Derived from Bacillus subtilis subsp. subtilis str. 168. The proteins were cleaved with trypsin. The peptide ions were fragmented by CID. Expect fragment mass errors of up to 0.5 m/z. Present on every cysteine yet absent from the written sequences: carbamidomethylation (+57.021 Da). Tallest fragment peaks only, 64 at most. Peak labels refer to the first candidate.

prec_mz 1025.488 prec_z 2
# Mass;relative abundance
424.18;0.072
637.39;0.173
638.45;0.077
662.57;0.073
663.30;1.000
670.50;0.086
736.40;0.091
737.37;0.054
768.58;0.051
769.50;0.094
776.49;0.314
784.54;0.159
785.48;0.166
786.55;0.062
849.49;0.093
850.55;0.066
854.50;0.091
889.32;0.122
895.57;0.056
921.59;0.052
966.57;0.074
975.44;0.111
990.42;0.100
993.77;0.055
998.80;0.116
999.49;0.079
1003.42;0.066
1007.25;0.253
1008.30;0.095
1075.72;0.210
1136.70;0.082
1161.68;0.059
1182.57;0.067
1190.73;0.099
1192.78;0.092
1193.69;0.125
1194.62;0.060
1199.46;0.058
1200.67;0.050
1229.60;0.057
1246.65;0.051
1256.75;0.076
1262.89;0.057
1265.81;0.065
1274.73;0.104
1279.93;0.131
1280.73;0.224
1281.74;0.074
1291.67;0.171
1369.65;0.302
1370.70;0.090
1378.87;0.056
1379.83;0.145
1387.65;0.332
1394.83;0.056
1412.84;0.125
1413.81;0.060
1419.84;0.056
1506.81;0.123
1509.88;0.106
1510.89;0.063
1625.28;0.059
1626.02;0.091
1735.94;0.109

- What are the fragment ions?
  663.30 y5; 776.49 y6; 889.32 y7; 1075.72 y8; 1190.73 y9; 1291.67 y10; 1419.84 y11; 1506.81 y12; 1735.94 y15; 975.44 b9; 1161.68 b10; 1274.73 b11; 1387.65 b12; 637.39 y10-H2O²⁺; 1256.75 b11-H2O; 1369.65 b12-H2O; 1246.65 a11

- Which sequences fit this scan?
  WQASASQTDWLLPEFDR, 99%

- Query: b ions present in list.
  b9, b10, b11 and b12.